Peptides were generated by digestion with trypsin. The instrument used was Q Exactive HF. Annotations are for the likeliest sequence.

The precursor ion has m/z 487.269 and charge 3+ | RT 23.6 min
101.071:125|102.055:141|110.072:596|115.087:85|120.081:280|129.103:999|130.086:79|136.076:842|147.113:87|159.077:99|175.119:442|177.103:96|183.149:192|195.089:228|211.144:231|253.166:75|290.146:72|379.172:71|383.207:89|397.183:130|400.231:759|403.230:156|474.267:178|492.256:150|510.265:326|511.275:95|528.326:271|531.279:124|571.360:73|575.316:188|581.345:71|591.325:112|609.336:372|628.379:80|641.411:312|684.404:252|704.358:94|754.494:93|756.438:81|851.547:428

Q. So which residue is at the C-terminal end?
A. The residue is arginine (R).

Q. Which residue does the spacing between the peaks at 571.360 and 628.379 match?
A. The spacing of 57.019 matches glycine (G), whose residue mass is 57.021.

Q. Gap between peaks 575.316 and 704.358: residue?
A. It works out to 129.042, which fits glutamate (E) (residue mass 129.043).

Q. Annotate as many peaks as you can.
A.
175.119: y1
290.146: y2
403.230: y3
474.267: y4
575.316: y5
704.358: y6
571.360: b5
628.379: b6
756.438: b7
253.166: b2-NH3
101.071: Q immonium
102.055: E immonium

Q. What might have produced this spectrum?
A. IRLSTGQETALDR
Confidence: 99%
Probably co-isolated: HGTTIVPLIKPGAR [z=3] - b2 195.089, b4 397.183, y4 400.231, b5 510.265, y5 528.326, b6 609.336, y6 641.411, y7 754.494, y8 851.547